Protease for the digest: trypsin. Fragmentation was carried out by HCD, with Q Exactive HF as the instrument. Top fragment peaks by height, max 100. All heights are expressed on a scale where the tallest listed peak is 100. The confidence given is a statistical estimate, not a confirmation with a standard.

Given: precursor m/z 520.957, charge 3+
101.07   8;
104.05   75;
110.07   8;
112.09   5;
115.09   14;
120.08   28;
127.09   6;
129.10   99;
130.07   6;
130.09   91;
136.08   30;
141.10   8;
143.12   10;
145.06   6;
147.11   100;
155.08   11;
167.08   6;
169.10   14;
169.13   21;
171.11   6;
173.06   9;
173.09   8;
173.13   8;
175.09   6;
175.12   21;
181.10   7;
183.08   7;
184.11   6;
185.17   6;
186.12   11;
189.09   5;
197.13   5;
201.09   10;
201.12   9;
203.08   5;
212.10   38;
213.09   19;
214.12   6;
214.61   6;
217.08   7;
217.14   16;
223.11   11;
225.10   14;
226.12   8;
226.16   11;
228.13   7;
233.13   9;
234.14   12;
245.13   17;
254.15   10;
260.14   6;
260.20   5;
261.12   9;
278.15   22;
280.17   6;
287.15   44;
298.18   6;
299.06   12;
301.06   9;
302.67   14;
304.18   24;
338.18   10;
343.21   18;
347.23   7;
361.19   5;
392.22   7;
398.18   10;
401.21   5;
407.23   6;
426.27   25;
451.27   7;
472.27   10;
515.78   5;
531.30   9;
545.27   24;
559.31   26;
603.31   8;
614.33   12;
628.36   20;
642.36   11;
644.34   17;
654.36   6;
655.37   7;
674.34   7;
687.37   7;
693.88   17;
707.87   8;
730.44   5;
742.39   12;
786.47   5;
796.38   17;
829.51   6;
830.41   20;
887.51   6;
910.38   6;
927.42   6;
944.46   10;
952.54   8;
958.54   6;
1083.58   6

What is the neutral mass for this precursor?
Mass (neutral) 1559.849 Da, computed as (m/z − 1.00728) × 3.

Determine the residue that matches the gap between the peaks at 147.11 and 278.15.
Taking the difference yields 131.04, in agreement with methionine (M), residue mass 131.04.

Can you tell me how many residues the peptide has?
14 residues.

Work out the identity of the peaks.
147.11 [y1]; 129.10 [y1-H2O]; 130.09 [y1-NH3]; 104.05 [imm M]; 287.15 [b2-NH3]; 120.08 [imm F]; 304.18 [b2]; 278.15 [y2]; 642.36 [b12 2+]; 472.27 [b4]; 254.15 [PGV internal]; 531.30 [y5]; 261.12 [y2-NH3]; 707.87 [b13 2+]; 603.31 [b5]; 674.34 [b6]; 958.54 [y9]; 260.14 [y2-H2O]; 887.51 [y8]; 786.47 [y7]; 515.78 [b9 2+]; 112.09 [imm R-NH3]

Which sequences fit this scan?
FRPAMATVRPGVMK
Probability correct: 0.99

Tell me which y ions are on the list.
y1, y2, y5, y7, y8 and y9.

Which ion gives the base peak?
mz=147.11; ion=y1; description=the last residue (K), charge 1+